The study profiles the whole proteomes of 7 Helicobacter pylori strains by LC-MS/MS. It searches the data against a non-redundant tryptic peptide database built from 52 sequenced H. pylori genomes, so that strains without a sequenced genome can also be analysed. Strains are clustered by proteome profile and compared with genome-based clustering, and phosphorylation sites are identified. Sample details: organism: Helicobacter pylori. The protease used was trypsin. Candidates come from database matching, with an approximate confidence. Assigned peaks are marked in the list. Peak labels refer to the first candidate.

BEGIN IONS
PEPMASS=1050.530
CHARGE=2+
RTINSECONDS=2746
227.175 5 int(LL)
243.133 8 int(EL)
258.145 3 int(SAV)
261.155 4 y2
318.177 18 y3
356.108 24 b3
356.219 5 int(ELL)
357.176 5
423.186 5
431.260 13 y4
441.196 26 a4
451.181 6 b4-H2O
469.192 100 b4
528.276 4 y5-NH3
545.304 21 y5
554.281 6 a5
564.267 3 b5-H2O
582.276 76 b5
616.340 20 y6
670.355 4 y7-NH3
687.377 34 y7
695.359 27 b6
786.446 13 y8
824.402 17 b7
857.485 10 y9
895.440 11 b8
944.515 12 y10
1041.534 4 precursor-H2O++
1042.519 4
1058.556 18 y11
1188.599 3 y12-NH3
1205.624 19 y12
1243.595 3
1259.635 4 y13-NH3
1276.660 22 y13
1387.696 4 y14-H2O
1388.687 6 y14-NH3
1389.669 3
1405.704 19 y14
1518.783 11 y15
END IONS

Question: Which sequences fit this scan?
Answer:
#1 [Gln->pyro-Glu]-QDELLLEAFNSAVAANIGNK (confidence 0.90)

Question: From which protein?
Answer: Outer membrane protein (DB721_04045, A0A7Z6SRY1, Helicobacter pylori), residues 241 to 260; it is shared, with other genes numbering 32.

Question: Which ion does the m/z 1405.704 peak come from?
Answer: The ion y14 accounts for m/z 1405.704: the last 14 residues (EAFNSAVAANIGNK), charge 1+.

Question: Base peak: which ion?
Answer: The ion b4 gives the peak at m/z 469.192; it corresponds to the first 4 residues (QDEL), charge 1+.

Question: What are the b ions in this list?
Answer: b3, b4, b5, b6, b7 and b8.